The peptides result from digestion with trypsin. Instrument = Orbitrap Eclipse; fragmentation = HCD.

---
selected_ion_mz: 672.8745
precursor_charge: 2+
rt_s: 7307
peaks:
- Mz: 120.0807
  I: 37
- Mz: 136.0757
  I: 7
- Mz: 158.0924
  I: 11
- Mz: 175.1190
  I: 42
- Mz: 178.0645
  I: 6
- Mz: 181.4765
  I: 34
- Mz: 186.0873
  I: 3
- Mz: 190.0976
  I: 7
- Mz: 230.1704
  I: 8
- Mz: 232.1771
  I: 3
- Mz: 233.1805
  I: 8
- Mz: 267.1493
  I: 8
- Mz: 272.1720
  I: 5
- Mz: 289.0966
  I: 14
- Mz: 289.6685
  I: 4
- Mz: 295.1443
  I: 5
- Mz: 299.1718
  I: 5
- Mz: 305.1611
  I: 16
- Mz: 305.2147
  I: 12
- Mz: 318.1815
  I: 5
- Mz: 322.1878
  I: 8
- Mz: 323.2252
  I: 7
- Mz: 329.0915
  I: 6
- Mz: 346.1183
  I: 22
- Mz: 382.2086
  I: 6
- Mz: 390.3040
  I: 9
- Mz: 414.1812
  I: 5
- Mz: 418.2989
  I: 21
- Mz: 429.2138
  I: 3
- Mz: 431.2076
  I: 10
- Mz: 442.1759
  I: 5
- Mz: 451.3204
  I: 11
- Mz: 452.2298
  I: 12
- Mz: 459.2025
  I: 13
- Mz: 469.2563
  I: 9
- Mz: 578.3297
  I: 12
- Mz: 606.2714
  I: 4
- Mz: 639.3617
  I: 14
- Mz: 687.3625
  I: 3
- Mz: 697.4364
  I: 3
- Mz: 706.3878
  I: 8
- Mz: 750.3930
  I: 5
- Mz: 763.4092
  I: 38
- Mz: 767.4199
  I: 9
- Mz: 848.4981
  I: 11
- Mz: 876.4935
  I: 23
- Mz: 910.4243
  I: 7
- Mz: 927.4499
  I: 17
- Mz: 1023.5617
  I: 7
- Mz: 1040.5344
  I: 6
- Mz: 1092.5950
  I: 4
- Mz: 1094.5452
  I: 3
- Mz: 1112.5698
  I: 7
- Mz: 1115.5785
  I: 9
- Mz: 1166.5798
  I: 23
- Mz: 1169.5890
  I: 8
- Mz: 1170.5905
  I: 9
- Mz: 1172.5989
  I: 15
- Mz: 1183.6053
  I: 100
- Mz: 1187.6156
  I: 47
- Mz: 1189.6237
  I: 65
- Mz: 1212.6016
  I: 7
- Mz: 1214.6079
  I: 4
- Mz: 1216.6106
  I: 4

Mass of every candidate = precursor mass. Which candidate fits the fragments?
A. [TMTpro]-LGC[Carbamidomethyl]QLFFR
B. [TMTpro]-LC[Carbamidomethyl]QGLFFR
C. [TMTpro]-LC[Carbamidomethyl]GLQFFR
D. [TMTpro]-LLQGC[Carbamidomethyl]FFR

Option B: [TMTpro]-LC[Carbamidomethyl]QGLFFR. Count the b and y ions that match: 8 for A, 12 for B, 9 for C and 7 for D.

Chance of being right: 99%
Interpreted peaks:
* 120.08 = F immonium
* 158.09 = y1-NH3
* 175.12 = y1
* 299.17 = internal-QGL
* 305.16 = y2-NH3
* 305.21 = cleaved tag
* 318.18 = internal-GLF
* 322.19 = y2
* 346.12 = internal-C[Carbamidomethyl]QG
* 390.30 = a1
* 418.30 = b1
* 452.23 = y3-NH3
* 459.20 = internal-C[Carbamidomethyl]QGL
* 469.26 = y3
* 578.33 = b2
* 639.36 = y5
* 706.39 = b3
* 750.39 = y6-NH3
* 763.41 = b4
* 767.42 = y6
* 848.50 = a5
* 876.49 = b5
* 910.42 = y7-NH3
* 927.45 = y7
* 1023.56 = b6